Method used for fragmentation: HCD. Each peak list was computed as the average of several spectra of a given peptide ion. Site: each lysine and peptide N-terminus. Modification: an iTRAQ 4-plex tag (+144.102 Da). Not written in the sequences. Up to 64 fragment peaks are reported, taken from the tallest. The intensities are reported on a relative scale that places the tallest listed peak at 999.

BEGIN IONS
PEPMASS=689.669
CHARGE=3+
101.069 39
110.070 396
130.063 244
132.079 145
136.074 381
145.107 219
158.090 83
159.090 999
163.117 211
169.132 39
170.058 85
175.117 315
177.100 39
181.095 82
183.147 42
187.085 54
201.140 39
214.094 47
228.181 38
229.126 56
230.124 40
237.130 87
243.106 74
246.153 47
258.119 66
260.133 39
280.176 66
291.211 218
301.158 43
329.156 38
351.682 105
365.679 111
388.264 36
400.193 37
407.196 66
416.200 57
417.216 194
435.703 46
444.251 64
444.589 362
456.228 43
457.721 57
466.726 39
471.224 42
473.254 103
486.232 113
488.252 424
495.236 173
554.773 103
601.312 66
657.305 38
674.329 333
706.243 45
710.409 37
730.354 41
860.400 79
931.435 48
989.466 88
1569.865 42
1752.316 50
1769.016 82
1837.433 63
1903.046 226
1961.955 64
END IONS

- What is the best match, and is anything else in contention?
  * GRDQETTGFAWWAGNAR (confident)

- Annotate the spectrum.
  y1 175.117, y2 246.153, y4 417.216, y5 488.252, y6 674.329, y7 860.400, y8 931.435, b3 473.254, b3 2+ 237.130, b4 601.312, b4 2+ 301.158, b5 730.354, b5 2+ 365.679, b6 2+ 416.200, b7 2+ 466.726, b8 989.466, b8 2+ 495.236, y1-NH3 158.090, y2-NH3 229.126, y4-NH3 400.193, y5-NH3 471.224, y6-NH3 657.305, y6-NH3 2+ 329.156, b3-NH3 456.228, b6-H2O 2+ 407.196, b7-H2O 2+ 457.721, b8-H2O 2+ 486.232, internal AW-CO 230.124, internal AGN 243.106, internal AW 258.119, immonium Q 101.069, immonium W 159.090, cleaved tag 145.107

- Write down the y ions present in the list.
  y1, y2, y4, y5, y6, y7 and y8.

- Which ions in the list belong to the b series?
  b3, b4, b5, b6, b7 and b8.